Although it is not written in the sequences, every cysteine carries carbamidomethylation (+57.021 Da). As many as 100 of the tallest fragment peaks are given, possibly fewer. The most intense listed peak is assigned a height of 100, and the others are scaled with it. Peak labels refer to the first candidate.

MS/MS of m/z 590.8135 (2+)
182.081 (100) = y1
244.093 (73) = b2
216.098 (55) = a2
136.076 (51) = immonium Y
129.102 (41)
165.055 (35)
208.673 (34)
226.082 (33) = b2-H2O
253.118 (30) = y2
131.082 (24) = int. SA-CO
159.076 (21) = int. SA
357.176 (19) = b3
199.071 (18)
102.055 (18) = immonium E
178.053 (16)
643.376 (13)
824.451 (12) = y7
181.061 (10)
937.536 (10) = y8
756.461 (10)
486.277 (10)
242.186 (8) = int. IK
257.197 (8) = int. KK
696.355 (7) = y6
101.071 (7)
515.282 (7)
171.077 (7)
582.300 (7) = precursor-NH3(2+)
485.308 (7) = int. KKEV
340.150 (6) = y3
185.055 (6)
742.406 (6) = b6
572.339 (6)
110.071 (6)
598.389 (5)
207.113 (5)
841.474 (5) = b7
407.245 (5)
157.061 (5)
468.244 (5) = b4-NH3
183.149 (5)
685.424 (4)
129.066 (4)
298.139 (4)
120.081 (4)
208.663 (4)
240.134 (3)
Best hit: NEIKKEVSAY 0.99
Mods: none
Explained intensity: 65%
Cleavages seen: 7 of 9
Observed mass: 1179.612 Da
Residues whose order the peaks leave open: N1-E2, K5-E6

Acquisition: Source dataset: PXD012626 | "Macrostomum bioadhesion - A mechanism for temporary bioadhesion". The sample material stems from Macrostomum lignano. Peptides were generated by digestion with chymotrypsin. Spectra from Q Exactive, fragmentation method HCD.